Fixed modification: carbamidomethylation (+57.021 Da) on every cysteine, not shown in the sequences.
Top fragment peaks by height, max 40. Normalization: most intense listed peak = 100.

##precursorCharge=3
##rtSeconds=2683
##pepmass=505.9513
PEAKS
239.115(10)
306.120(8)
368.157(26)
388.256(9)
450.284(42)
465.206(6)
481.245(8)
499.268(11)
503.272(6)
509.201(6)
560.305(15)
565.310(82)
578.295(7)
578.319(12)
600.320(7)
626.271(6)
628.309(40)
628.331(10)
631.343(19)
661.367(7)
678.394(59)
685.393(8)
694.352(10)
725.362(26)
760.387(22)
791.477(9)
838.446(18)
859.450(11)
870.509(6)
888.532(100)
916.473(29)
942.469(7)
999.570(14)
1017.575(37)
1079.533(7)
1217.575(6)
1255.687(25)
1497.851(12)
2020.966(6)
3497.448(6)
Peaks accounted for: 450.284: y3 | 565.310: y4 | 678.394: y5 | 791.477: y6 | 888.532: y7 | 1017.575: y8 | 1255.687: y10 | 499.268: b4 | 628.309: b5 | 725.362: b6 | 838.446: b7 | 661.367: y5-NH3 | 999.570: y8-H2O | 239.115: internal TH | 368.157: internal THE | 465.206: internal THEP | 481.245: internal LTHE
Peptide: FLTHEPIIDKFR (confidence 0.99)
PTMs: none | Molecular formula: C72H110N18O18 | Calculated monoisotopic mass: 1514.8245 Da | Cleavages seen: 7 of 11 | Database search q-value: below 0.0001 | Observed mass: 1514.832 Da | Stretches of unproven order: F1-L2, T3-H4, K10-R12

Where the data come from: The sample derives from Adineta vaga. Sample details: material: whole animal soluble protein extract. Proteolysis: trypsin. For these measurements the instrument was timsTOF Pro.